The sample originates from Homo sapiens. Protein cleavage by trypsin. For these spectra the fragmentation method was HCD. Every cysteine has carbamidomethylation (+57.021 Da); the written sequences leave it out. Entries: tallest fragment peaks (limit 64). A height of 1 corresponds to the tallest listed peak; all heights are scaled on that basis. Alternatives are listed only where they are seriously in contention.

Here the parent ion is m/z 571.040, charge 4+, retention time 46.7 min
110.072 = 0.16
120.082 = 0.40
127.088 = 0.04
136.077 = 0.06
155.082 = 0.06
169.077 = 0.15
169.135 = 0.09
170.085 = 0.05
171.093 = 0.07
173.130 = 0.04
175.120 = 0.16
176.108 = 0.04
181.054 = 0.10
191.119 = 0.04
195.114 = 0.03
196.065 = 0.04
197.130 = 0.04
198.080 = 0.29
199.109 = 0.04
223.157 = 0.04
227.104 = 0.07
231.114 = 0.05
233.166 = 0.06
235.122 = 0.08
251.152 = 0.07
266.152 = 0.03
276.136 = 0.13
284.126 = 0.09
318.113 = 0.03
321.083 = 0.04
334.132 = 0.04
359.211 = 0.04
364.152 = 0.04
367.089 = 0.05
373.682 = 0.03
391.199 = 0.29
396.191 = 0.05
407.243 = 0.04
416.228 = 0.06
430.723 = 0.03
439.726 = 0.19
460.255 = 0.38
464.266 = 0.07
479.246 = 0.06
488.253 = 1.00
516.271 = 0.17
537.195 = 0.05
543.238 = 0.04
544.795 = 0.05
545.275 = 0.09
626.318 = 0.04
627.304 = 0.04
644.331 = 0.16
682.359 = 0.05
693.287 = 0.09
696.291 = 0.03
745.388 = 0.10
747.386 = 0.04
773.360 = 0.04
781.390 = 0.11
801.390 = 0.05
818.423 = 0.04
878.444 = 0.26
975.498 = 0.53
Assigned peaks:
y1+: 175.120
y4+: 516.271
y5+: 644.331
y6+: 781.390
y6++: 391.199
y7+: 878.444
y7++: 439.726
y8+: 975.498
y8++: 488.253
y9++: 544.795
y12++: 682.359
b3+: 479.246
y5-NH3+: 627.304
internal GP-CO: 127.088
internal GP: 155.082
internal PP: 195.114
internal PE-CO: 199.109
internal HL-CO: 223.157
internal PE: 227.104
internal PH: 235.122
internal HL: 251.152
internal GAF: 276.136
internal GPE: 284.126
internal HLGV: 407.243
imm. H: 110.072
imm. F: 120.082
Peptide: (ac)-WHLGVGPEGAFLPPHQGFHR, 0.90
Chemical formula: C108H149N31O25 | Share of listed intensity explained: 62% | Backbone bonds with an ion: 9 of 19 | From protein: Arylsulfatase A (ARSA, P15289) | Protein positions: 124-143 | Measured neutral mass: 2280.131 Da | Stretches of unproven order: W1-L3, G4-E8, G9-F11, G17-H19